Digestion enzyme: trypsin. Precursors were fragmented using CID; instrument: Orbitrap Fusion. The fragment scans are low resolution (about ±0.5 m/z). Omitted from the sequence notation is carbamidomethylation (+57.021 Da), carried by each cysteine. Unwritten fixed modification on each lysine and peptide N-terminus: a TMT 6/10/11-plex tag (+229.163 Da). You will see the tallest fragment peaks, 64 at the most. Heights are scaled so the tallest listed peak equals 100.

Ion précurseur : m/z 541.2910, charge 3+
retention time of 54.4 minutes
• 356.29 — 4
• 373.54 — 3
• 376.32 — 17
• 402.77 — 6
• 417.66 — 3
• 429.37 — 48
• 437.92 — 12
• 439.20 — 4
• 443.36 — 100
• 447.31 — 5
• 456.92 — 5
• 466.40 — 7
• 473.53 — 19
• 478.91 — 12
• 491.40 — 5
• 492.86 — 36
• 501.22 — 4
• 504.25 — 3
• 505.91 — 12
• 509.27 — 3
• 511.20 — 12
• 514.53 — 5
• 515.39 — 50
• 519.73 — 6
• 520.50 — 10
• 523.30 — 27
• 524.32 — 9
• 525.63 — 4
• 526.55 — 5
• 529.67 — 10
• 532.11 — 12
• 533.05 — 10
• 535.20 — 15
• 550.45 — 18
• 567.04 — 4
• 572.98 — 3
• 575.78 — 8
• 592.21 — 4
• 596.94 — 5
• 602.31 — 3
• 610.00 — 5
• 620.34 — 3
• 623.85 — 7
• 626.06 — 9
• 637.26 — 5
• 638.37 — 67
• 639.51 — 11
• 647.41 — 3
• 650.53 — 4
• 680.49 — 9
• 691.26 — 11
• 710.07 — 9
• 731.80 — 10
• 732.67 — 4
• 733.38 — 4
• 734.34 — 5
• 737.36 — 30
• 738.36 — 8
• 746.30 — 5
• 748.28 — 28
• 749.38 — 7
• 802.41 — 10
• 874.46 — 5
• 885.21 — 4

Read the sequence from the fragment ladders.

The precursor at m/z 541.2910, charge 3+, has a neutral mass of 1620.851 Da.

y ions in order from the C-terminus, measured from water plus a proton (19.018):
y1 376.32: +357.30 = K(+229.16)
y2 523.30: +146.98 = F
y3 638.37: +115.07 = D
y4 737.36: +98.99 = V
y5 874.46: +137.10 = H
From the last y ion up to MH+: 747.40 = a gap of unknown composition

b series from the N-terminal end, starting value H+ (1.007):
b(n) 592.21: +591.20 = a gap of unknown composition
b(n) 691.26: +99.05 = V
b(n) 748.28: +57.02 = G

Result: {591.20}VGHVDFK, incomplete where a mass is shown.

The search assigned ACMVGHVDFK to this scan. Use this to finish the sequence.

Gap 591.20 -> [+229.1629]-AC[+57.0215]M (591.271)
Its calculated mass is 1620.852 Da, and the precursor gives 1620.851.

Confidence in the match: very high
Annotation:
b6^2+: 443.36
y3: 638.37
b7^2+: 492.86
y4: 737.36
b5: 748.28
y2: 523.30
b8^2+: 550.45
y1: 376.32
precursor-H2O^3+: 535.20
y5^2+: 437.92
b4: 691.26
y3 isotope: 639.51
y2 isotope: 524.32
y4 isotope: 738.36
b9^2+: 623.85
b5 isotope: 749.38
y6^2+: 466.40
y5: 874.46
b3: 592.21
y3-H2O: 620.34